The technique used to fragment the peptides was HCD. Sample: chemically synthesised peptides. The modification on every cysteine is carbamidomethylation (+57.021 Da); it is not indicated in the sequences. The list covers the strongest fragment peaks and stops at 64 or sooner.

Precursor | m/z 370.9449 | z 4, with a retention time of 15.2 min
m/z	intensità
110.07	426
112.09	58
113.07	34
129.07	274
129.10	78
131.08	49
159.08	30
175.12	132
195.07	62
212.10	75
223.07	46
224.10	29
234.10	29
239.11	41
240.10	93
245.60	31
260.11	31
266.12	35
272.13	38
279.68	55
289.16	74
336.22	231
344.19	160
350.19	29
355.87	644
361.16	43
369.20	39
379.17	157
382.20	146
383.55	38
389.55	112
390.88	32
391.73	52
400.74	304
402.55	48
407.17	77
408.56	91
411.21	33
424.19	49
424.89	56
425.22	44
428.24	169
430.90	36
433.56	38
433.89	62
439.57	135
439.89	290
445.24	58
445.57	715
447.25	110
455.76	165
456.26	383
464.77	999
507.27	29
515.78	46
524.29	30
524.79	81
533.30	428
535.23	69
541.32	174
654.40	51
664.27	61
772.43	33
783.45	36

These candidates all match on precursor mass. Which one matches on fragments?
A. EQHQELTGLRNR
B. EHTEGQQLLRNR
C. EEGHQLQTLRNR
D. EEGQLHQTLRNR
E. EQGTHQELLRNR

Candidate E, EQGTHQELLRNR. Matched fragment ions of the b and y series: 4 for A, 4 for B, 3 for C, 3 for D and 10 for E.

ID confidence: near certain
Peak identities:
mz,ion
110.07,H immonium
112.09,R-NH3 immonium
131.08,int GT-CO
159.08,int GT
175.12,y1
239.11,int TH
240.10,b2-H2O
266.12,int HQ
272.13,y2-NH3
279.68,y4²⁺
289.16,y2
336.22,y5²⁺
355.87,y8³⁺
389.55,y9³⁺
391.73,y6-H2O²⁺
400.74,y6²⁺
408.56,y10³⁺
424.19,int QGTH
428.24,y3-NH3
455.76,y7-H2O²⁺
456.26,y7-NH3²⁺
464.77,y7²⁺
524.29,y8-H2O²⁺
524.79,y8-NH3²⁺
533.30,y8²⁺
535.23,b5-H2O
541.32,y4-NH3
654.40,y5-NH3
664.27,b6-NH3
783.45,y6-NH3